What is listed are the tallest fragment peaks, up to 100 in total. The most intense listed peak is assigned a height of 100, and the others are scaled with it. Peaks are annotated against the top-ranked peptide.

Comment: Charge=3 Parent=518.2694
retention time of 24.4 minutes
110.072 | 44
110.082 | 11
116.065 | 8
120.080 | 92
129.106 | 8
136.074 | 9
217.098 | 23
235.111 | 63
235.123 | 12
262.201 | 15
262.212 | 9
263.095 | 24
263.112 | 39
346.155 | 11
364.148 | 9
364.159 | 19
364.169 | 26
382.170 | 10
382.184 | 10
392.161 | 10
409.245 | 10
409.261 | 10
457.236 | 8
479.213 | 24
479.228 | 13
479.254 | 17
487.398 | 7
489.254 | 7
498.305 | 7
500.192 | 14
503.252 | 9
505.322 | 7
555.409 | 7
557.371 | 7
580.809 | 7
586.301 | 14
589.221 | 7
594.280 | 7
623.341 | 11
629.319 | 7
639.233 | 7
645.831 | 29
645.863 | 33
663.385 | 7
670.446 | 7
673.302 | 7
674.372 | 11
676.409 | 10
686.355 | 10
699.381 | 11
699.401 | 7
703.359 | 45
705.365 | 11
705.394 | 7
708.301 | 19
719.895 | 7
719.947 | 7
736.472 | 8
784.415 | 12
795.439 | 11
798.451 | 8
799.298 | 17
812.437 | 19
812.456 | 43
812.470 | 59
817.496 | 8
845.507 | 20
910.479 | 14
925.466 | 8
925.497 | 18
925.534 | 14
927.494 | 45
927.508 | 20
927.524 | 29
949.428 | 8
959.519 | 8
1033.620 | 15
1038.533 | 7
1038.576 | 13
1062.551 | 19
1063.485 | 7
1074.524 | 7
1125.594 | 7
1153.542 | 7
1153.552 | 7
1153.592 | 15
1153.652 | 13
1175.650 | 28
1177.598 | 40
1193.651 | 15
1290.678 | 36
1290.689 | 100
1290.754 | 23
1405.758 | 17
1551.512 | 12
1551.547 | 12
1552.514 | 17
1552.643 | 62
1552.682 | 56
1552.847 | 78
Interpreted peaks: 120.080 -> immonium F; 235.111 -> a2; 703.359 -> y12 2+; 110.072 -> immonium H; 1177.598 -> y10; 1290.678 -> y11; 645.831 -> y11 2+; 263.095 -> b2; 845.507 -> b7; 364.159 -> y3-H2O; 708.301 -> y6; 1405.758 -> y12; 1153.592 -> b10-H2O; 586.301 -> b10 2+; 479.228 -> y4; 382.170 -> y3; 959.519 -> b8; 817.496 -> a7; 580.809 -> y10-NH3 2+; 1074.524 -> b9; 498.305 -> internal-DLIR; 489.254 -> b4
Candidate sequences:
1. FDLIRSINDPEHP: 0.99
Mods: none
Calculated mass: 1551.7682 Da
Precursor error: +11.7 ppm
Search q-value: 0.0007
Residues whose order the peaks leave open: R5-I7, E11-P13

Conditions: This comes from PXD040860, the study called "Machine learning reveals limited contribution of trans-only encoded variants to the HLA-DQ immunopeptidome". The sample material stems from Homo sapiens. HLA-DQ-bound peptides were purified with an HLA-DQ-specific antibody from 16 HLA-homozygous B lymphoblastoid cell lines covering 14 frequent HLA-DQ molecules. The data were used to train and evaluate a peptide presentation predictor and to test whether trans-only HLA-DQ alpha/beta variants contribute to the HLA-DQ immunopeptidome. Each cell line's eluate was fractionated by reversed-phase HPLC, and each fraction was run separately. Digestion enzyme: none used. Spectrometer: TripleTOF 5600.